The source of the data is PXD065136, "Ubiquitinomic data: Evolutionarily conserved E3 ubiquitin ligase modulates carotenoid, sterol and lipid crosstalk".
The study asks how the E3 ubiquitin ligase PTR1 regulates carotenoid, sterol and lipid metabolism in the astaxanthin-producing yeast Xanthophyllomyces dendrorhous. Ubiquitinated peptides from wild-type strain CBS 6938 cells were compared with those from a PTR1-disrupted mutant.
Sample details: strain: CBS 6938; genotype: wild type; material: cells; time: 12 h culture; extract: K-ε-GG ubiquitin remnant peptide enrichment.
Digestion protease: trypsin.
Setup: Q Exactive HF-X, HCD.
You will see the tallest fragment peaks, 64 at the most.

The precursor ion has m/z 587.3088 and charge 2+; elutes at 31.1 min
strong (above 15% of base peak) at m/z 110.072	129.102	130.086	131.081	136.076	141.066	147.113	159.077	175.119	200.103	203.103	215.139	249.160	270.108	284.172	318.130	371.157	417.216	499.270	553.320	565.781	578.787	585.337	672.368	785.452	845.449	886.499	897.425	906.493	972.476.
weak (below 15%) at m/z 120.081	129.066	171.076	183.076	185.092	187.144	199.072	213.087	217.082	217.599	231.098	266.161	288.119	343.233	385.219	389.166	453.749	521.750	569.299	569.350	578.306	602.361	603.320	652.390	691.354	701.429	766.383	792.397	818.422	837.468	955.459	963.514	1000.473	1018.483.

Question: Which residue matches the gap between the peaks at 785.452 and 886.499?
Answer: The peaks are 101.047 apart, matching threonine (T) with residue mass 101.048.

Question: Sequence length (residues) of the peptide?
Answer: Residues: 11.

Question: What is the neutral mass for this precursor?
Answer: That works out to 1172.603 Da: (m/z − 1.00728) × 2.

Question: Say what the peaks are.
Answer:
  147.113 y1 +K
  284.172 y2 +H
  385.219 y3 +T
  585.337 y5 +SL
  672.368 y6 +S
  785.452 y7 +I
  886.499 y8 +T
  159.077 b2 +AS
  288.119 b3 +E
  389.166 b4 +T
  129.102 y1-H2O
  130.086 y1-NH3
  266.161 y2-H2O
  499.270 y9-H2O++
  141.066 b2-H2O
  270.108 b3-H2O
  371.157 b4-H2O
  131.081 a2
  578.306 parent-H2O++
  318.130 internal SET
  110.072 imm H

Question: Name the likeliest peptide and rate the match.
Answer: ASETISSLTHK
Confidence: near certain

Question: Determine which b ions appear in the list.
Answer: b2, b3 and b4.

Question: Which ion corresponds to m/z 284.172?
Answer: The signal at m/z 284.172 corresponds to y2, namely the last 2 residues (HK), charge 1+.

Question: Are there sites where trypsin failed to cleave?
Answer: Zero missed sites.